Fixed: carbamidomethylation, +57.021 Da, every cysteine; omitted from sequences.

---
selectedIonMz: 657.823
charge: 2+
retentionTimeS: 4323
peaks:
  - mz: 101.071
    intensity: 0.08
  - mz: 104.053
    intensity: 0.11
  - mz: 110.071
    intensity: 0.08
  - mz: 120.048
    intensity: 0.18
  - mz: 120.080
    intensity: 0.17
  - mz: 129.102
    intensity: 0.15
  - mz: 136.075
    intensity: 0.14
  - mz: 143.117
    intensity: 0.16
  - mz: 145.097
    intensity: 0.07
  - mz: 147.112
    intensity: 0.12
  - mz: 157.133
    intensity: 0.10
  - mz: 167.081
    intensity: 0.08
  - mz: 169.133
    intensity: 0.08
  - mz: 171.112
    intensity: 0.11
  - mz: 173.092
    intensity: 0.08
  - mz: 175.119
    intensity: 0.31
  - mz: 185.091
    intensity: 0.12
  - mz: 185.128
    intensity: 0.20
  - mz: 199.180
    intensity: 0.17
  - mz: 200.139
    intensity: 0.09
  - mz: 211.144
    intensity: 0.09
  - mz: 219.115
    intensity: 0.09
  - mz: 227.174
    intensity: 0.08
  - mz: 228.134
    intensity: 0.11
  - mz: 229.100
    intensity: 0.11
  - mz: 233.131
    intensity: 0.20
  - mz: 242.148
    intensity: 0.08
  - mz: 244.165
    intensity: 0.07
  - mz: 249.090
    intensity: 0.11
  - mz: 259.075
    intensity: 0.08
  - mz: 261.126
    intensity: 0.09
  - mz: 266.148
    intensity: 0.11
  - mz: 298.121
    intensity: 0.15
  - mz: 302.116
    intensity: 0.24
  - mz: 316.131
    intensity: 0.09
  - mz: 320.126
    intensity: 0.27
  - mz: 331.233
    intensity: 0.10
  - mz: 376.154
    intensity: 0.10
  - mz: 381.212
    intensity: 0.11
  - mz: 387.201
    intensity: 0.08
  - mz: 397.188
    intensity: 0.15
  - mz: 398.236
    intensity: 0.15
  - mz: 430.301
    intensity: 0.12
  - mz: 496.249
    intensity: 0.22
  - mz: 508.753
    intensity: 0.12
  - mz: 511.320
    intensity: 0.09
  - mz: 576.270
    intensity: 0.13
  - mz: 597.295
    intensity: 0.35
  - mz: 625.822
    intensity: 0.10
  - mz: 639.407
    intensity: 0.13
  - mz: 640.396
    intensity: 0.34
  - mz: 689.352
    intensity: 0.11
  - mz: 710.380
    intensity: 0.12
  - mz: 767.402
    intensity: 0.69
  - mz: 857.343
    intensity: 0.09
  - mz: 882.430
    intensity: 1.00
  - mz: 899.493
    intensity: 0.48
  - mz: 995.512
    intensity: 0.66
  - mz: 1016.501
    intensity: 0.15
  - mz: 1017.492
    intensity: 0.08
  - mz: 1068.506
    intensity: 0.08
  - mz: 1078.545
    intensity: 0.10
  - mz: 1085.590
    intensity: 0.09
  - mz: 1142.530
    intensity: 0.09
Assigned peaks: 175.119 = y_1 +R | 496.249 = y_4 +SFS | 597.295 = y_5 +T | 710.380 = y_6 +L | 767.402 = y_7 +G | 882.430 = y_8 +D | 995.512 = y_9 +L | 173.092 = b_2 +AT | 320.126 = b_3 +M(ox) | 1078.545 = y_10-CH4SO | 302.116 = b_3-H2O | 145.097 = a_2 | 625.822 = precursor-CH4SO²⁺ | 143.117 = int. GL-CO | 171.112 = int. GL | 233.131 = int. M(ox)L-CO | 249.090 = int. TM(ox) | 261.126 = int. M(ox)L | 376.154 = int. M(ox)LD | 104.053 = immonium M | 120.080 = immonium F
Peptide call: ATM(ox)LDGLTSFSR - confident, 99%
PTMs: oxidation on M3
Calculated mass: 1313.6286 Da
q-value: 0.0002
Another precursor seems to contribute: MPSVPIIGSGNNK/2 at m/z 657.35, with 147.112 = y_1 | 229.100 = b_2 | 316.131 = b_3 | 576.270 = y_6 | 689.352 = y_7 | 899.493 = y_9 | 1085.590 = y_11

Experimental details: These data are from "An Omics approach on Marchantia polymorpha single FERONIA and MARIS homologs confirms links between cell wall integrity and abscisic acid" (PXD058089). The sample analysed here came from Marchantia polymorpha. Sample details: run type: fraction series; material: thallus with rhizoids; pooled conditions: Tak-1, Tak-2, Mpfer-1, Mpmri-1; extract: strong cation exchange fractionation; fraction: SCX fraction 6. Proteolysis was carried out with trypsin. These are HCD spectra acquired on Q Exactive Plus.